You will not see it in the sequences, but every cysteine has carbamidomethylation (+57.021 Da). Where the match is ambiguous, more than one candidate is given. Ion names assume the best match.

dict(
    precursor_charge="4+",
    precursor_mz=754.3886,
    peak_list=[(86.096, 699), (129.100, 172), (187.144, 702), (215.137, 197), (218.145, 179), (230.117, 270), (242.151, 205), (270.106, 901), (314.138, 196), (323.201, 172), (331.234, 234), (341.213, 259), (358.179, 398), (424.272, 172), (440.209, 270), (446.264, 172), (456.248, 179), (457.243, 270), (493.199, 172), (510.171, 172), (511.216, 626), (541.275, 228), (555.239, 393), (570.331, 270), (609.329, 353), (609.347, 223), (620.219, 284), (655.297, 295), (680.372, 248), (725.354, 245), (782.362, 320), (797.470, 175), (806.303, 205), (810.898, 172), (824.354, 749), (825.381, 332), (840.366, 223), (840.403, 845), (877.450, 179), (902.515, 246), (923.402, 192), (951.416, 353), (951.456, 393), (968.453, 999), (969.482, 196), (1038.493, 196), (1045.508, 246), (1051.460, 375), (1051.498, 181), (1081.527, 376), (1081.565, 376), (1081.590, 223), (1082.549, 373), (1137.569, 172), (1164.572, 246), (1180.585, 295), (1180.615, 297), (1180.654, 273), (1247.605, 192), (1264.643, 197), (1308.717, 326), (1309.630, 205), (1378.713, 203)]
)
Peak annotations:
mz,ion
86.096,L/I immonium
187.144,a(2)
215.137,b(2)
314.138,int. PTD
331.234,y(3)
446.264,y(4)
456.248,int. DVQL
457.243,int. VTQQ
510.171,int. CAYD
511.216,int. PGDPGS
541.275,y(9)++
609.329,y(5)
680.372,y(6)
725.354,b(8)
840.403,y(7)
951.416,y(8)-NH3
968.453,y(8)
1038.493,b(11)
1081.527,y(9)
1137.569,b(12)
1180.585,y(21)-NH3++
1180.615,y(10)
1247.605,b(13)-H2O
1378.713,b(14)
ID: TLPGDPGSPTDVQLVTQQVIQCAYDIAK (prob. 90%)
Modified residues: only the fixed ones | Chemical formula: C131H212N34O45S | Calculated monoisotopic mass: 3013.5067 Da | Mass error: +6.2 ppm | Explained intensity: 43% | Bonds covered: 13 of 27 | Source protein: ARF GTPase-activating protein GIT2 (GIT2, Q14161) | Protein's organism: Homo sapiens | Measured neutral mass: 3013.525 Da | Stretches of unproven order: T1-L2, P3-S8, P9-D11, Q13-L14, V15-Q18, I26-K28

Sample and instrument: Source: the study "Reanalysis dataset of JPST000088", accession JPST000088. The specimen is from Homo sapiens. Enzymatic digestion was performed using trypsin. For these measurements the instrument was TripleTOF 5600.